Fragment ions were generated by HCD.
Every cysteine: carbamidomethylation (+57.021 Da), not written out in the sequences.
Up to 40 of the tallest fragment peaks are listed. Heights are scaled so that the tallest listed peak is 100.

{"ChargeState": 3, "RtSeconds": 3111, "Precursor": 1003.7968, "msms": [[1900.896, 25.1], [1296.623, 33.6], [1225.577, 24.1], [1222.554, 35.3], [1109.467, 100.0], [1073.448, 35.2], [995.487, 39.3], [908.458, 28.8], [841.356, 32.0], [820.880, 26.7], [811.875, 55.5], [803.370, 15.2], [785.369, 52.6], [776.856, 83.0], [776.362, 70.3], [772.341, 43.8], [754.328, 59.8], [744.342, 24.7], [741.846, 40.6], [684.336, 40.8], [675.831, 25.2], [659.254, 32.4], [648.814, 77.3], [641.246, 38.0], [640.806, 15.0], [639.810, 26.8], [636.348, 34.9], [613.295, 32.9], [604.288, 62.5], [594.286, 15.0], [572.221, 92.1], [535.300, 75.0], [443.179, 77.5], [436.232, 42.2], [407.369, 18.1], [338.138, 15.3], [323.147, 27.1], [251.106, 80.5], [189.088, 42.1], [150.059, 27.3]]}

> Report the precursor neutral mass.
(m/z − 1.00728) × 3 = 3008.369 Da.

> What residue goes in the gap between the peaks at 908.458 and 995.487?
Taking the difference yields 87.029, in agreement with serine (S), residue mass 87.032.

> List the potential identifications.
NHALVTSANSTEAADSAFLPTEDESLSTM [0.99]

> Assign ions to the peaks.
y1	150.059
TS internal	189.088
y2	251.106
b3	323.147
y3	338.138
b4	436.232
PTED internal	443.179
b5	535.300
PTEDE internal	572.221
b12-18^2+	604.288
b12^2+	613.295
b6	636.348
b13-18^2+	639.810
b13^2+	648.814
PTEDES internal	659.254
b14^2+	684.336
b15^2+	741.846
b16-18^2+	776.362
b16-17^2+	776.856
b16^2+	785.369
b17-18^2+	811.875
b17^2+	820.880
b9	908.458
b10	995.487
y10	1109.467
y11	1222.554
b12	1225.577
b13	1296.623
b19	1900.896